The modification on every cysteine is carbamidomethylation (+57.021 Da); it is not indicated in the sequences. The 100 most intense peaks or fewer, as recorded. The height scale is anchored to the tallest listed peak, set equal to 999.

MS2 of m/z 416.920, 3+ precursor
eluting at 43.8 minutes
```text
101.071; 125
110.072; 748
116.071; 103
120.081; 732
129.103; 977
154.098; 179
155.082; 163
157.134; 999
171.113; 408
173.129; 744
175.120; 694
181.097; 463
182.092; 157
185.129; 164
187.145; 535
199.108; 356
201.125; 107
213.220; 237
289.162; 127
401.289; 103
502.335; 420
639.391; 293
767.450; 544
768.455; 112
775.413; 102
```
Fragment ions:
| m/z | ion |
|---|---|
| 175.120 | y(1) +R |
| 401.289 | y(3) +LL |
| 502.335 | y(4) +T |
| 639.391 | y(5) +H |
| 767.450 | y(7) +GA |
| 185.129 | b(2) +LA |
| 157.134 | a(2) |
| 171.113 | int(PT-CO) |
| 173.129 | int(TV-CO) |
| 181.097 | int(PT-H2O) |
| 199.108 | int(PT) |
| 201.125 | int(TV) |
| 110.072 | H immonium |
| 768.455 | y(7) M+1 |
ID: LAPTVGAHTLLR, very strong
Elemental formula: C56H97N17O15
Calculated mass: 1247.7350 Da
Share of listed intensity explained: 64%
Backbone bonds with an ion: 6 of 11
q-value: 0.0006
Order taken from the database: L1-A2, P3-V5, G6-A7

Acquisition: The sample is from Microbacterium sp. LEw-1055. Shotgun proteomics of the bacterium Microbacterium lemovicicum Viu22 exposed to 10 µM uranyl nitrate versus an untreated control, sampled at 30 min, 4 h and 24 h. Proteins were identified against a database derived from the strain's complete genome. Conditions of this sample: strain: Viu22. Proteins were proteolysed with trypsin. Source instrument: Q Exactive HF.